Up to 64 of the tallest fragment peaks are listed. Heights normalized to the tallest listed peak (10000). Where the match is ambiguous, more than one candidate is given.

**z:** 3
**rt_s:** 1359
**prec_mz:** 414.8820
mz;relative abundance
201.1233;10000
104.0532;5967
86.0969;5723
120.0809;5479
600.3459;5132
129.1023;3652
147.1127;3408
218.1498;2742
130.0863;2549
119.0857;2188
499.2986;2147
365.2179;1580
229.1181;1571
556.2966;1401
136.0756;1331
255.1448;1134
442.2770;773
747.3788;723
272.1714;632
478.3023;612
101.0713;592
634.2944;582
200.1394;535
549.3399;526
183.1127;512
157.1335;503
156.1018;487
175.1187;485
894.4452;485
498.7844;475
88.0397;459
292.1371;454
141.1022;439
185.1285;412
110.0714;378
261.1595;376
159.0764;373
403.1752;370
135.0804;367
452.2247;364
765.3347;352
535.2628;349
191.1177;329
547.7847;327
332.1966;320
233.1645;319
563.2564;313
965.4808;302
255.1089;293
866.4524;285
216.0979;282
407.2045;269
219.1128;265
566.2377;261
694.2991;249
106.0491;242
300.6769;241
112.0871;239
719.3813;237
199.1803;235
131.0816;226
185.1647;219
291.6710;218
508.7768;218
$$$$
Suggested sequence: MDRYQALFAK
Posterior probability: 99%
Other candidates: none
Chemical formula: C56H87N15O15S
Mass error: +1.2 ppm
Bonds covered: 9 of 9
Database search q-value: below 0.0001
From protein: Tryptophan synthase alpha chain (trpA, B6EJA2)
Position in protein: 1-10
Measured neutral mass: 1241.624 Da
Order not shown by the fragments: none
Labelled peaks:
* 86.0969 = imm(L/I)
* 88.0397 = imm(D)
* 101.0713 = imm(Q)
* 104.0532 = imm(M)
* 112.0871 = imm(R-NH3)
* 120.0809 = imm(F)
* 129.1023 = y1-H2O
* 130.0863 = y1-NH3
* 136.0756 = imm(Y)
* 147.1127 = y1
* 157.1335 = AL-CO internal
* 183.1127 = y3 2+
* 185.1285 = AL internal
* 191.1177 = FA-CO internal
* 200.1394 = y2-H2O
* 201.1233 = y2-NH3
* 218.1498 = y2
* 219.1128 = FA internal
* 233.1645 = LF-CO internal
* 261.1595 = LF internal
* 332.1966 = ALF internal
* 365.2179 = y3
* 403.1752 = b3
* 478.3023 = y4
* 498.7844 = y8 2+
* 547.7847 = y9-NH3 2+
* 549.3399 = y5
* 556.2966 = y9 2+
* 563.2564 = DRYQ internal
* 566.2377 = b4
* 694.2991 = b5
* 765.3347 = b6

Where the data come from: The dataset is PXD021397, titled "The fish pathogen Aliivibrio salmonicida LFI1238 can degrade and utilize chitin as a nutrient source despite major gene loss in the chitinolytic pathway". Sample organism: Aliivibrio salmonicida LFI1238. The sample was digested using trypsin. The mass spectrometer used was Q Exactive, with HCD as the fragmentation method.